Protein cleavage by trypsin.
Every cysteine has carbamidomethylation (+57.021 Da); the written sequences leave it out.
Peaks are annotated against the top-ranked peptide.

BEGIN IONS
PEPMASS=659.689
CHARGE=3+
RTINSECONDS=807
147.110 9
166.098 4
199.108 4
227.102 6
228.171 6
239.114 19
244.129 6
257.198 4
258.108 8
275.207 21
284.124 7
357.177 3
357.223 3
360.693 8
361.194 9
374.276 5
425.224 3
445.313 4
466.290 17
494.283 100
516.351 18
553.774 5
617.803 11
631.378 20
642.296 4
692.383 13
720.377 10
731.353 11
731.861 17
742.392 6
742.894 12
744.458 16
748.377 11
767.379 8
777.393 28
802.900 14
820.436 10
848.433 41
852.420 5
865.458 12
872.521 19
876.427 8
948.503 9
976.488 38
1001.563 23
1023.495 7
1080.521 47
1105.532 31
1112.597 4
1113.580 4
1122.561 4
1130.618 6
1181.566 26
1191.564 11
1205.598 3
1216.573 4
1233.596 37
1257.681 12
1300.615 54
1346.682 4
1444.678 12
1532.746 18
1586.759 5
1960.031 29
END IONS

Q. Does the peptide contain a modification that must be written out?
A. The answer is no.

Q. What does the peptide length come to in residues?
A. 18 residues long.

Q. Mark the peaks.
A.
- y1 +K, 147.110
- y2 +K, 275.207
- y3 +V, 374.276
- y4 +A, 445.313
- y5 +A, 516.351
- y6 +D, 631.378
- y7 +I, 744.458
- y8 +Q, 872.521
- y9 +E, 1001.563
- y12 +GAQ, 1257.681
- y14 2+ +PE, 742.392
- b3 +RLS, 357.223
- b4 +H, 494.283
- b6 +PE, 720.377
- b6 2+, 360.693
- b7 +G, 777.393
- b8 +A, 848.433
- b9 +Q, 976.488
- b10 +E, 1105.532
- b11 +Q, 1233.596
- b12 +I, 1346.682
- b13 2+ +D, 731.353
- b14 +A, 1532.746
- y2-H2O, 257.198
- y10-NH3, 1112.597
- b11-NH3, 1216.573
- b13-NH3, 1444.678
- b15-NH3, 1586.759
- a4, 466.290
- a6, 692.383
- a8, 820.436
- a9, 948.503
- a11, 1205.598
- internal PE-CO, 199.108
- internal PE, 227.102
- internal VK, 228.171
- internal QE, 258.108
- internal PEG, 284.124
- internal QID, 357.177
- b13 2+ M+1, 731.861

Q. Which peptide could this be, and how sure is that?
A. {"RLSHPEGAQEQIDAAVKK": "99%"}